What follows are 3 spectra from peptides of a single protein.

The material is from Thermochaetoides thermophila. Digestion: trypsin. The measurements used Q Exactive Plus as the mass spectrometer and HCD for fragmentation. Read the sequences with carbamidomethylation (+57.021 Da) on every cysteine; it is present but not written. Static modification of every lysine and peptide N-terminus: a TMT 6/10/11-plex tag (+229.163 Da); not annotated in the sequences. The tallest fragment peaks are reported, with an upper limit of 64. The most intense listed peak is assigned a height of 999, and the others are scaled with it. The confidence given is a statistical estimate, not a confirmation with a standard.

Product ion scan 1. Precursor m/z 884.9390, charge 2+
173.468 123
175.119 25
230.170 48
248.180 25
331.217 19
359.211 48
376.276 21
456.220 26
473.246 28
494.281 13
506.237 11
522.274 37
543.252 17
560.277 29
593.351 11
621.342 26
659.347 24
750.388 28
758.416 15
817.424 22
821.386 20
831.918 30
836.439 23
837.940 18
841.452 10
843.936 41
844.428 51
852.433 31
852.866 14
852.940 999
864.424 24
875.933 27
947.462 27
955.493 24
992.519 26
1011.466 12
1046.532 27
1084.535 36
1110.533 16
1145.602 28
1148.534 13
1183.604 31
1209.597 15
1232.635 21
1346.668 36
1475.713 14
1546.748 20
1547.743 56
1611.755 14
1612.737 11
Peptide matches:
1. EYVENM[+15.9949]VVSPSNR 99%
Peak labels:
173.468 123 n/a
175.119 25 y1
230.170 48 tag ion
248.180 25 n/a
331.217 19 a1
359.211 48 b1
376.276 21 n/a
456.220 26 y4-NH3
473.246 28 y4
494.281 13 a2
506.237 11 n/a
522.274 37 b2
543.252 17 y5-NH3
560.277 29 y5
593.351 11 a3
621.342 26 b3
659.347 24 y6
750.388 28 b4
758.416 15 y7
817.424 22 n/a
821.386 20 n/a
831.918 30 n/a
836.439 23 a5
837.940 18 n/a
841.452 10 y8-CH4SO
843.936 41 n/a
844.428 51 n/a
852.433 31 n/a
852.866 14 n/a
852.940 999 precursor-CH4SO++
864.424 24 b5
875.933 27 precursor-H2O++
947.462 27 b6-CH4SO
955.493 24 y9-CH4SO
992.519 26 n/a
1011.466 12 b6
1046.532 27 b7-CH4SO
1084.535 36 y10-CH4SO
1110.533 16 b7
1145.602 28 b8-CH4SO
1148.534 13 y10
1183.604 31 y11-CH4SO
1209.597 15 b8
1232.635 21 b9-CH4SO
1346.668 36 y12-CH4SO
1475.713 14 n/a
1546.748 20 n/a
1547.743 56 n/a
1611.755 14 n/a
1612.737 11 n/a

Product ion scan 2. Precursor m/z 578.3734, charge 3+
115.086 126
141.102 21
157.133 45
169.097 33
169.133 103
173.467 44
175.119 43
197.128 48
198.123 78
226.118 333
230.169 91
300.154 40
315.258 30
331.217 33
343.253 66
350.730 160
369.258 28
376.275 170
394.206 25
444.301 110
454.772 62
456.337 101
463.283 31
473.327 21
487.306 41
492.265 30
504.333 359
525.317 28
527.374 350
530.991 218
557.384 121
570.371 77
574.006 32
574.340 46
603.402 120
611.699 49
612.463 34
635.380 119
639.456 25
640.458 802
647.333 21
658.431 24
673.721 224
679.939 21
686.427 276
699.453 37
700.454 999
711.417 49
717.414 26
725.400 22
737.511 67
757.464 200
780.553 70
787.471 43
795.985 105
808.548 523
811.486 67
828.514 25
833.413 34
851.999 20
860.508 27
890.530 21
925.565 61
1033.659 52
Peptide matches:
1. ILALPAPQPVQK 99%
Peak labels:
115.086 126 n/a
141.102 21 PA-CO internal
157.133 45 n/a
169.097 33 PA internal
169.133 103 PV-CO internal
173.467 44 n/a
175.119 43 n/a
197.128 48 PV internal
198.123 78 PQ-CO internal
226.118 333 PQ internal
230.169 91 tag ion
300.154 40 n/a
315.258 30 a1
331.217 33 n/a
343.253 66 b1
350.730 160 y4++
369.258 28 n/a
376.275 170 y1
394.206 25 PAPQ internal
444.301 110 n/a
454.772 62 y6-NH3++
456.337 101 b2
463.283 31 y6++
473.327 21 n/a
487.306 41 y2-NH3
492.265 30 n/a
504.333 359 y2
525.317 28 n/a
527.374 350 b3
530.991 218 n/a
557.384 121 n/a
570.371 77 n/a
574.006 32 n/a
574.340 46 n/a
603.402 120 y3
611.699 49 n/a
612.463 34 a4
635.380 119 n/a
639.456 25 n/a
640.458 802 b4
647.333 21 n/a
658.431 24 n/a
673.721 224 n/a
679.939 21 n/a
686.427 276 n/a
699.453 37 n/a
700.454 999 y4
711.417 49 n/a
717.414 26 n/a
725.400 22 n/a
737.511 67 b5
757.464 200 n/a
780.553 70 a6
787.471 43 n/a
795.985 105 n/a
808.548 523 b6
811.486 67 y5-NH3
828.514 25 y5
833.413 34 n/a
851.999 20 n/a
860.508 27 n/a
890.530 21 n/a
925.565 61 y6
1033.659 52 b8

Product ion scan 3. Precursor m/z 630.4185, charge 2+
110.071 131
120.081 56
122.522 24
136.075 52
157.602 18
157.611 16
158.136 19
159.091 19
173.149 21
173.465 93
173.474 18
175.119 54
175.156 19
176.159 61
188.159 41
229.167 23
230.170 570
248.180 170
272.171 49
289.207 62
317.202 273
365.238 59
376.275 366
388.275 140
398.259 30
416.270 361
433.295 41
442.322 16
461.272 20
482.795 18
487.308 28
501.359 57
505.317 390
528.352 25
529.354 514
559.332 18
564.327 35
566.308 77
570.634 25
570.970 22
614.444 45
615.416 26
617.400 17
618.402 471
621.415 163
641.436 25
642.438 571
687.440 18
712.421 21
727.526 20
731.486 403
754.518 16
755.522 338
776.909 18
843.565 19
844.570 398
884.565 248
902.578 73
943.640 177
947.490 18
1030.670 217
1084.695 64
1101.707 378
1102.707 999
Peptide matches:
1. SVLLIEK 99%
Peak labels:
110.071 131 n/a
120.081 56 n/a
122.522 24 n/a
136.075 52 n/a
157.602 18 n/a
157.611 16 n/a
158.136 19 n/a
159.091 19 n/a
173.149 21 n/a
173.465 93 n/a
173.474 18 n/a
175.119 54 n/a
175.156 19 n/a
176.159 61 n/a
188.159 41 n/a
229.167 23 n/a
230.170 570 tag ion
248.180 170 n/a
272.171 49 n/a
289.207 62 a1
317.202 273 b1
365.238 59 n/a
376.275 366 y1
388.275 140 a2
398.259 30 b2-H2O
416.270 361 b2
433.295 41 n/a
442.322 16 n/a
461.272 20 n/a
482.795 18 n/a
487.308 28 y2-H2O
501.359 57 a3
505.317 390 y2
528.352 25 n/a
529.354 514 b3
559.332 18 n/a
564.327 35 n/a
566.308 77 n/a
570.634 25 n/a
570.970 22 n/a
614.444 45 a4
615.416 26 n/a
617.400 17 n/a
618.402 471 y3
621.415 163 precursor-H2O++
641.436 25 n/a
642.438 571 b4
687.440 18 n/a
712.421 21 n/a
727.526 20 a5
731.486 403 y4
754.518 16 n/a
755.522 338 b5
776.909 18 n/a
843.565 19 n/a
844.570 398 y5
884.565 248 b6
902.578 73 n/a
943.640 177 y6
947.490 18 n/a
1030.670 217 n/a
1084.695 64 n/a
1101.707 378 n/a
1102.707 999 n/a

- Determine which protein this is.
  Cellobiose dehydrogenase-like protein (CTHT_0022390, G0S434, Chaetomium thermophilum).

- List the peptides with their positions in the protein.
  SVLLIEK (277-283), EYVENMVVSPSNR (708-720), ILALPAPQPVQK (789-800).

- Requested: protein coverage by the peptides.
  4% coverage, from 32 of 832 residues.